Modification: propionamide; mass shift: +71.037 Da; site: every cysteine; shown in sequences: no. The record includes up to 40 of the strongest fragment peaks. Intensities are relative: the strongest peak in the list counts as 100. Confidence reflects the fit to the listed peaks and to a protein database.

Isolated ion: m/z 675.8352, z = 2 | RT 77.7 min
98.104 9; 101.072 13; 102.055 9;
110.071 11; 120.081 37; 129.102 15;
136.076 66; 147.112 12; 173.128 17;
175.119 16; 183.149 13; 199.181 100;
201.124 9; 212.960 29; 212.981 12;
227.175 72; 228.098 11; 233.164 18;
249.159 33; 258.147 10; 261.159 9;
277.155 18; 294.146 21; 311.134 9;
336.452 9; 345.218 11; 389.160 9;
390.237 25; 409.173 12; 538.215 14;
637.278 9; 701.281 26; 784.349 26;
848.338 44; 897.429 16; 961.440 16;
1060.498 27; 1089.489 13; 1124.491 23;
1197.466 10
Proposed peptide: ILYLFYEDM[+15.9949]K - 0.99
Formula: C65H95N11O18S
Precursor error: -1.4 ppm
Explained intensity: 74%
Bonds covered: 8 of 9
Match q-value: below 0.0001
Precursor neutral mass: 1349.656 Da
Residues the ladder does not order: none
Fragment annotation:
147.11  y1
294.15  y2
409.17  y3
538.22  y4
701.28  y5
848.34  y6
1124.49  y8
227.18  b2
390.24  b3
129.10  y1-H2O
637.28  y5-CH4SO
784.35  y6-CH4SO
897.43  y7-CH4SO
1060.50  y8-CH4SO
199.18  a2
233.16  LF-CO internal
249.16  LY-CO internal
261.16  LF internal
277.16  LY internal
102.06  imm(E)
120.08  imm(F)
136.08  imm(Y)

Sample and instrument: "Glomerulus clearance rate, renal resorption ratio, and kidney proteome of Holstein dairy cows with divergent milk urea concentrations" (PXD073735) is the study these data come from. Sample: Bos taurus. Experimental condition: strain: German Holstein; material: kidney cortex and medulla; medium: total mixed ration, 15% crude protein. Proteins were cut into peptides with trypsin. MS instrument: Q Exactive HF.